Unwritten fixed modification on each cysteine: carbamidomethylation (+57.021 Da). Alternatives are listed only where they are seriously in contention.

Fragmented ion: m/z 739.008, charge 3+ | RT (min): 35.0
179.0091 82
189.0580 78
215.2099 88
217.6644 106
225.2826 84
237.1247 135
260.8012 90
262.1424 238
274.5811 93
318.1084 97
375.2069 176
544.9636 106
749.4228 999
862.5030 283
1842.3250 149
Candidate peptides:
1. ADMYTYGFGTDMLFNIIDK | possible
Measured neutral mass: 2214.002 Da
Matched peaks:
749.42 → y6
862.50 → y7
262.14 → y2
375.21 → y6^2
318.11 → b3

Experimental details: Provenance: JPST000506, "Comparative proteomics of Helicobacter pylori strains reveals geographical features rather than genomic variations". Sample conditions: organism: Helicobacter pylori. enzyme=trypsin.